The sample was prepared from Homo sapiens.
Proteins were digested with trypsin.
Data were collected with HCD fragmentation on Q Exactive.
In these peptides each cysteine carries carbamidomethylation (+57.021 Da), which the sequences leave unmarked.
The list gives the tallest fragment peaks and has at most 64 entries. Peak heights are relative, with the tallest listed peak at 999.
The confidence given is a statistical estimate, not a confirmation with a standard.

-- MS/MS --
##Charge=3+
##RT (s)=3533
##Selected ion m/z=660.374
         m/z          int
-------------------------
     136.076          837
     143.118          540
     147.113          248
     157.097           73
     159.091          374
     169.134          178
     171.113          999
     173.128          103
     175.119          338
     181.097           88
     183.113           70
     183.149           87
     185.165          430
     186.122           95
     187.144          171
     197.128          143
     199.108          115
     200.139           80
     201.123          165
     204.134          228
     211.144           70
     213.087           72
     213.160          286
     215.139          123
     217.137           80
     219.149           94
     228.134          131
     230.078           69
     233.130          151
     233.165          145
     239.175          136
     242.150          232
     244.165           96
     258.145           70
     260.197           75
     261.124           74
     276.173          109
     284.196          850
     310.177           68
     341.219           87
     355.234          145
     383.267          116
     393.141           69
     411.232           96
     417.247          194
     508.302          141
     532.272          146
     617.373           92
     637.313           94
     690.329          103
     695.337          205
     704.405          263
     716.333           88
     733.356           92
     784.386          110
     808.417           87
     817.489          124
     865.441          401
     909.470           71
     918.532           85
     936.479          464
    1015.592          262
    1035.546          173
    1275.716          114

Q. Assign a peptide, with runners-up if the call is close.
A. FKVDLTPYPTISSINKR (0.99)

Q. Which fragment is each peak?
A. 136.076 -> Imm-Y, 175.119 -> y1, 276.173 -> b2, 508.302 -> y9++, 617.373 -> y5, 704.405 -> b6, 817.489 -> y7, 918.532 -> y8, 1015.592 -> y9, 1275.716 -> b11
Likely also present: AVLVAGLYDNVGK/2 at m/z 659.87, with 147.113 -> y1, 171.113 -> b2, 204.134 -> y2, 284.196 -> b3, 383.267 -> b4, 417.247 -> y4, 532.272 -> y5, 695.337 -> y6, 808.417 -> y7, 865.441 -> y8, 936.479 -> y9, 1035.546 -> y10